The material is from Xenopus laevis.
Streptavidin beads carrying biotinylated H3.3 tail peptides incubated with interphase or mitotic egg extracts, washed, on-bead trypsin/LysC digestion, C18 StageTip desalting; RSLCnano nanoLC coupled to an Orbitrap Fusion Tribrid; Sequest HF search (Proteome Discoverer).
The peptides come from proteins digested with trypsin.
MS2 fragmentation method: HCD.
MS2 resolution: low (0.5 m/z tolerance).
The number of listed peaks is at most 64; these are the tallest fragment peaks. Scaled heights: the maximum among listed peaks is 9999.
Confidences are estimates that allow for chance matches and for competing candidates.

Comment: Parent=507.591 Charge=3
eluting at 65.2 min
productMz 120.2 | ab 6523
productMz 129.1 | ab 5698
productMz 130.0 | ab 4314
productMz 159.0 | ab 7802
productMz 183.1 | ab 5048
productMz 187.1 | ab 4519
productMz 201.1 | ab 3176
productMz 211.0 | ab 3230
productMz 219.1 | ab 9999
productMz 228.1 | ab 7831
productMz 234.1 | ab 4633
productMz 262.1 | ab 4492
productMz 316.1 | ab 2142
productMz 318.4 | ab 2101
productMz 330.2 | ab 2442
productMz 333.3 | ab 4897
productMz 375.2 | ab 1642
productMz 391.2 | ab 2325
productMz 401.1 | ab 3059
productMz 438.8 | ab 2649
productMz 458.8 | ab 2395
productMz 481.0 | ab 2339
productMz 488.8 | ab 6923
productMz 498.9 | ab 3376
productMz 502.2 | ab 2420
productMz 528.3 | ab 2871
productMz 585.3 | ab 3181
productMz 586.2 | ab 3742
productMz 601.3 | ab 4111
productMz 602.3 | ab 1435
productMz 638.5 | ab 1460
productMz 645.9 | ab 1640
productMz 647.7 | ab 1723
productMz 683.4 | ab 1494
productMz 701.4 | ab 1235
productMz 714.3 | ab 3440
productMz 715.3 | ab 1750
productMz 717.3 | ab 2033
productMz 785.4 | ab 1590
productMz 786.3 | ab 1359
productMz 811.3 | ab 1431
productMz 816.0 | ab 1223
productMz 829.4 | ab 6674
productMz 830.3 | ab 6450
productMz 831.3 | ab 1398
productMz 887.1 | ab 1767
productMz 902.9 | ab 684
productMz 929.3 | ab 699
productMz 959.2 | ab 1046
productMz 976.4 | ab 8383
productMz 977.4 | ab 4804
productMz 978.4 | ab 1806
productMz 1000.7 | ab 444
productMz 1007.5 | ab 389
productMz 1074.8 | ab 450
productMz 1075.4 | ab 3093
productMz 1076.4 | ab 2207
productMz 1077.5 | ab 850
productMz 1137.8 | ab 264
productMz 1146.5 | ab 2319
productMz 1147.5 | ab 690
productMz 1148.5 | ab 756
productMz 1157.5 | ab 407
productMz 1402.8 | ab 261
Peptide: LNFAVFDEGHMLK
Confidence in the match: 99%
Calculated mass: 1519.7493 Da
Neutral mass: 1519.751 Da
Residues the ladder does not order: L1-N2, M11-K13
Marked peaks: 120.2 [imm F]; 129.1 [y1-H2O]; 228.1 [b2]; 375.2 [b3]; 391.2 [y3]; 488.8 [y8²⁺]; 528.3 [y4]; 585.3 [y5]; 638.5 [y11-H2O²⁺]; 647.7 [y11²⁺]; 714.3 [y6]; 715.3 [y6 isotope]; 811.3 [y7-H2O]; 829.4 [y7]; 976.4 [y8]; 977.4 [y8 isotope]; 1075.4 [y9]; 1076.4 [y9 isotope]; 1146.5 [y10]; 1147.5 [y10 isotope]